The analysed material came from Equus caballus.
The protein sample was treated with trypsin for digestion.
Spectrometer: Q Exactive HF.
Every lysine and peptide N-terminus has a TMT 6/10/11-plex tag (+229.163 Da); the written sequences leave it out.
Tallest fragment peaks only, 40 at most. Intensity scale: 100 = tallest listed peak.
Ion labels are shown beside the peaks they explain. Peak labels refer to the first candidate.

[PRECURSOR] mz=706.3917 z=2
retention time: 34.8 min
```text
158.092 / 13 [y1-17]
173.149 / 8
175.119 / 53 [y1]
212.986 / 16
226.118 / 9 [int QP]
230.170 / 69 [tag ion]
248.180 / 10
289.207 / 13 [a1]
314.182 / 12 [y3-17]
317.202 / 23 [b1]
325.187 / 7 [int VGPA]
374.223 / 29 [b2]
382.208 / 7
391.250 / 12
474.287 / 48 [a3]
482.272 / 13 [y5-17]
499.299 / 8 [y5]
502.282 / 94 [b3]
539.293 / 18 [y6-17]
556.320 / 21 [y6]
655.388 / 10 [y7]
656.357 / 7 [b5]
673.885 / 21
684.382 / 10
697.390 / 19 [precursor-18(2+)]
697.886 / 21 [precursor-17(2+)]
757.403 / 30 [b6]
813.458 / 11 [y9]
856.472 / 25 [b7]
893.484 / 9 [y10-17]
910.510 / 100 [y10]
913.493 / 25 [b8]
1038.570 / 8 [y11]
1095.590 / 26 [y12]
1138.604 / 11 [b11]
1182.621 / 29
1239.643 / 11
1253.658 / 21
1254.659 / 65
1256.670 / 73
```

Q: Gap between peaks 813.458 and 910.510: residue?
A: gap=97.052; residue=proline (P); residue mass=97.053

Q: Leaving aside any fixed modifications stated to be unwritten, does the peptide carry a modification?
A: No, nothing to report.

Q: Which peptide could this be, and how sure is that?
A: SGQPGTVGPAGVR 0.99

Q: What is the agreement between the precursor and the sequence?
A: Theoretical m/z = 706.3964, thus error = -6.6 ppm.